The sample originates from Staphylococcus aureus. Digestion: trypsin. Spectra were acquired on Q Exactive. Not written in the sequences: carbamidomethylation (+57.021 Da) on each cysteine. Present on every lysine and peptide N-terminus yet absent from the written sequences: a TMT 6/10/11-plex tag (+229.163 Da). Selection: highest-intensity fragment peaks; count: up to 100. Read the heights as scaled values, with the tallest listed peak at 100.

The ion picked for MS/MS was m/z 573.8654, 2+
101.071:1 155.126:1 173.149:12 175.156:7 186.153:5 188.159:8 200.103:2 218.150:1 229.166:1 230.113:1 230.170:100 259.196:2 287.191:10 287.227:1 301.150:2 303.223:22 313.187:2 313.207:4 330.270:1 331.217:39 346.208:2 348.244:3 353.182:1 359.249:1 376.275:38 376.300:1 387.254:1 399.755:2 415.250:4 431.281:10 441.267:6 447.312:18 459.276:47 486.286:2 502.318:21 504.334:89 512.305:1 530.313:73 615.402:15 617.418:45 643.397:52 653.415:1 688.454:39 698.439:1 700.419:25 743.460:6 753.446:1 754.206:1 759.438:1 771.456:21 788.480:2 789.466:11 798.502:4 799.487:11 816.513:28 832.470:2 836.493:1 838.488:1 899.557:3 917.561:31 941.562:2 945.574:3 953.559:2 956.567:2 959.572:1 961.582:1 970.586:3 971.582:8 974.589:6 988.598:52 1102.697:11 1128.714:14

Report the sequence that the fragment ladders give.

The precursor at m/z 573.8654 with charge 2+ has a neutral mass of 1145.716 Da.

y-ion series, C-terminus onward, starting at 19.018 (water plus a proton):
y1 376.275: +357.257 = K(+229.16)
y2 447.312: +71.037 = A
y3 504.334: +57.022 = G
y4 617.418: +113.084 = L/I
y5 688.454: +71.036 = A
y6 816.513: +128.059 = Q
How far from the last y ion to MH+? 330.21 = T with the terminal +229.16

b fragments, read from the N-terminus, starting with one proton (1.007):
b1 331.217: +330.210 = T with the terminal +229.16
b2 459.276: +128.059 = Q
b3 530.313: +71.037 = A
b4 643.397: +113.084 = L/I
b5 700.419: +57.022 = G
b6 771.456: +71.037 = A
Remaining mass between the last b ion and MH+ - H2O: 357.26 = K(+229.16)

Sequence matched: TQAIGAK (theoretical mass 1145.717 Da). The steps do not tell L from I, so the letters chosen there are not shown by the ladders.

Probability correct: 0.95
Ion assignments: 376.275 = y1 | 447.312 = y2 | 504.334 = y3 | 617.418 = y4 | 688.454 = y5 | 816.513 = y6 | 331.217 = b1 | 459.276 = b2 | 530.313 = b3 | 643.397 = b4 | 700.419 = b5 | 771.456 = b6 | 359.249 = y1-NH3 | 799.487 = y6-NH3 | 441.267 = b2-H2O | 512.305 = b3-H2O | 753.446 = b6-H2O | 303.223 = a1 | 431.281 = a2 | 502.318 = a3 | 615.402 = a4 | 743.460 = a6 | 200.103 = int. QA | 313.187 = int. QAI | 101.071 = Q immonium | 230.170 = whole tag